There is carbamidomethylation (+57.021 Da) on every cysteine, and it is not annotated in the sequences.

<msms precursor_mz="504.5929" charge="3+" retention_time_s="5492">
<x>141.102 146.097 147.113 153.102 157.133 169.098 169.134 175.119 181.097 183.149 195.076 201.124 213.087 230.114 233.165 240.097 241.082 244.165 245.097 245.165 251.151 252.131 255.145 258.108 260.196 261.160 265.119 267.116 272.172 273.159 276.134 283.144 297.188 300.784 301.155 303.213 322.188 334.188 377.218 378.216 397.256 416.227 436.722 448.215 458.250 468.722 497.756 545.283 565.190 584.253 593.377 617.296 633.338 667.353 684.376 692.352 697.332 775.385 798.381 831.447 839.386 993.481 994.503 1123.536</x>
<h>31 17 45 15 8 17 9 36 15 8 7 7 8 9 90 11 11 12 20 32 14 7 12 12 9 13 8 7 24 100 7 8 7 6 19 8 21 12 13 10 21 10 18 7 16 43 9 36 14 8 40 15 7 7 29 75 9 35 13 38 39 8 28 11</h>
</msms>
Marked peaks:
y1 175.119
a2 233.165
b2 261.160
y2 303.213
y7(2+) 416.227
y8(2+) 497.756
y10-H2O(2+) 617.296
y6-NH3 667.353
y6 684.376
y7 831.447
y8 994.503
y9 1123.536
Possible sequences: {"FLQEYFD[-18.0106]GNLKR": "85%"}
Modifications: dehydration on D7; Mass error: +0.0 ppm; Precursor neutral mass: 1510.757 Da; Residues whose order the peaks leave open: F1-L2, D7-L10

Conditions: Sample: Rattus norvegicus. The sample: strain: Sprague-Dawley; material: liver; treatment: none (standard diet alone); dose: 0 mg/kg body weight; medium: standard diet; time: 12 weeks. Digested with trypsin. How were the spectra acquired? On Q Exactive, using HCD.